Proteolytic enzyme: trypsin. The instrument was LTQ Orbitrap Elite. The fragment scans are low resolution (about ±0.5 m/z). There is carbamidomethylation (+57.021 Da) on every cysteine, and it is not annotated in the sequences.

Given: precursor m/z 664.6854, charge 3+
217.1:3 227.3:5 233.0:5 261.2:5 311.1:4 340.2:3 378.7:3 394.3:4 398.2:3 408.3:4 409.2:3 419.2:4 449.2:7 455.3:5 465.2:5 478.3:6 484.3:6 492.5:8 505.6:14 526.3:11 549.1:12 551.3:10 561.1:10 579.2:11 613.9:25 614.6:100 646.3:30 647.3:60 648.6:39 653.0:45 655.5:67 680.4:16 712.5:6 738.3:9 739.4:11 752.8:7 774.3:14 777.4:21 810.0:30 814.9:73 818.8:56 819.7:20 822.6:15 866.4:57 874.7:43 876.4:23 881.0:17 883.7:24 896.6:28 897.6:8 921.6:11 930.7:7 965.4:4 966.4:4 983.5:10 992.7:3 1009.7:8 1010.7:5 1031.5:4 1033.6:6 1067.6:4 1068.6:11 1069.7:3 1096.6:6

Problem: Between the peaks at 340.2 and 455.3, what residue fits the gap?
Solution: Difference 115.1, in line with aspartate (D) (residue mass 115.0).

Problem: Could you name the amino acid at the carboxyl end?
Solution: The residue is lysine (K).

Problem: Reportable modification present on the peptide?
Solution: Yes, record a SILAC label on K18.

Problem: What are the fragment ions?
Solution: 394.3 -> y(3), 680.4 -> y(6), 983.5 -> y(9), 492.5 -> y(9)^2, 883.7 -> y(16)^2, 227.3 -> b(2), 340.2 -> b(3), 455.3 -> b(4), 1009.7 -> b(9), 505.6 -> b(9)^2, 921.6 -> b(17)^2, 549.1 -> b(10)^2 or y(10)^2, 896.6 -> y(8) or b(8), 1010.7 -> b(9) M+1

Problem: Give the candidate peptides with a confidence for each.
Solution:
  ILLDLEQALSSEGTQENK(+4.03) - 0.99

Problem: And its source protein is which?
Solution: Cullin-7 (CUL7, Q14999), residues 634 to 651.

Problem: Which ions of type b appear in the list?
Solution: b2, b3, b4, b9 and b17.

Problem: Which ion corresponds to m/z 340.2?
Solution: The peak at m/z 340.2 belongs to b(3), i.e. the first 3 residues (ILL), charge 1+.

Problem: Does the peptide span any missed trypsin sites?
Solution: None were missed.